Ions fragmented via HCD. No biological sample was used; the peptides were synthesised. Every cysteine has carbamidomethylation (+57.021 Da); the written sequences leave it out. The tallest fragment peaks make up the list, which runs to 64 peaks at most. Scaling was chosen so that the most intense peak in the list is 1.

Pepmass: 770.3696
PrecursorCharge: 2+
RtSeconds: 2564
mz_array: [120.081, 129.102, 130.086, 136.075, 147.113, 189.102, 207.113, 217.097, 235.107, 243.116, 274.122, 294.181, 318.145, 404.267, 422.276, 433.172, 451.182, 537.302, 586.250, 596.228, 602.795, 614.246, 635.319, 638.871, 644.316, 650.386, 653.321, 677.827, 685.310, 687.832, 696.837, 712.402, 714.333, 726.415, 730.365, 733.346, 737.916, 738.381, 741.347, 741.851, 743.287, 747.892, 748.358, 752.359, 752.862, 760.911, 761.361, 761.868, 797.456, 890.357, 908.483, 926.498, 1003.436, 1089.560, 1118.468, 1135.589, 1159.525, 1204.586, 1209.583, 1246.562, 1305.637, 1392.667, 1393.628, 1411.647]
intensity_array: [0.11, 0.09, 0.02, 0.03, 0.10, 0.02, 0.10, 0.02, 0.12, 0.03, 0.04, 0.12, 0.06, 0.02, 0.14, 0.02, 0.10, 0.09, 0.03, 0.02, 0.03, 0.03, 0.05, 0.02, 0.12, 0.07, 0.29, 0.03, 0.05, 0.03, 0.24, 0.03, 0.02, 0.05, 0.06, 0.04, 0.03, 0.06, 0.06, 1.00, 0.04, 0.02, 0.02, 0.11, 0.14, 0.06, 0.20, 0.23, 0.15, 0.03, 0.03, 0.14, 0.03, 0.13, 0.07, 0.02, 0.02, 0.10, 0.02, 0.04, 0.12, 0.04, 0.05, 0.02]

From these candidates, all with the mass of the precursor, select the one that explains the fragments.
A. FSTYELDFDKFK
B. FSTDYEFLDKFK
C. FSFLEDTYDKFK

The peptide is FSTDYEFLDKFK (B).

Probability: 99%
Ions assigned: 653.321 y(10)^2 | 696.837 y(11)^2 | 761.868 precursor-H2O^2 13C | 761.361 precursor-H2O^2 | 797.456 y(6) | 926.498 y(7) | 422.276 y(3) | 1089.560 y(8) | 294.181 y(2) | 1305.637 y(10) | 644.316 y(10)-H2O^2 | 235.107 b(2) | 120.081 F immonium | 1204.586 y(9) | 451.182 b(4) | 207.113 a(2) | 147.113 y(1) | 129.102 y(1)-H2O | 537.302 y(4) | 1118.468 b(9) | 650.386 y(5) | 318.145 b(3)-H2O | 1393.628 b(11) | 743.287 b(6) | 1392.667 y(11) | 1246.562 b(10) | 586.250 a(5) | 687.832 y(11)-H2O^2 | 602.795 y(9)^2 | 614.246 b(5) | 890.357 b(7) | 908.483 y(7)-H2O | 136.075 Y immonium | 1003.436 b(8) | 404.267 y(3)-H2O | 217.097 b(2)-H2O | 130.086 y(1)-NH3 | 433.172 b(4)-H2O